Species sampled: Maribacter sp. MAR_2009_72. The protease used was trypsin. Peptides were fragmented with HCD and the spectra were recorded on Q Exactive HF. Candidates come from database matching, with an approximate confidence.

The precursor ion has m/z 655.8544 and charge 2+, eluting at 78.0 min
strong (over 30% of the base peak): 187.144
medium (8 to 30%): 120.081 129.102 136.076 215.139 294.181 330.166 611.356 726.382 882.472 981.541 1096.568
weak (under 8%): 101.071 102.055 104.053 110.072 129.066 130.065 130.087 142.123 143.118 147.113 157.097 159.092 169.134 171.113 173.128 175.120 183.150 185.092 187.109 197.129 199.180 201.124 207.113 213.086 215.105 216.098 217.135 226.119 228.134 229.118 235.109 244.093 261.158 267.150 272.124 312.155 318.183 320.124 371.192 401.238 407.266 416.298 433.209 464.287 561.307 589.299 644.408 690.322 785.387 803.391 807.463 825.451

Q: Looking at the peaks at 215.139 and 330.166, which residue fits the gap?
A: The distance between the peaks is 115.027, which fits the residue mass of aspartate (D), 115.027.

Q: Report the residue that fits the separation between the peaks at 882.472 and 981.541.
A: The distance between the peaks is 99.069, which fits the residue mass of valine (V), 99.068.

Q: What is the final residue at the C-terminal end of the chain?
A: K = lysine.

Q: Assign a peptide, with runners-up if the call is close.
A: TIDVGVDFGLFK (very high, 99%)

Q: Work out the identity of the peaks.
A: 120.08 -> Imm-F, 129.10 -> y1-H2O, 130.09 -> y1-NH3, 143.12 -> internal GL-CO, 147.11 -> y1, 157.10 -> internal VG, 171.11 -> internal GL, 187.11 -> internal DV-CO, 187.14 -> a2, 197.13 -> b2-H2O, 201.12 -> internal ID-CO, 215.11 -> internal DV, 215.14 -> b2, 229.12 -> internal ID, 261.16 -> internal LF, 272.12 -> internal DVG, 294.18 -> y2, 312.16 -> b3-H2O, 318.18 -> internal FGL, 320.12 -> internal DFG, 330.17 -> b3, 371.19 -> internal DVGV, 407.27 -> y3, 433.21 -> internal DFGL, 464.29 -> y4, 611.36 -> y5, 726.38 -> y6, 825.45 -> y7, 882.47 -> y8, 981.54 -> y9, 1096.57 -> y10

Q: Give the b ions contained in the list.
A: b2 and b3.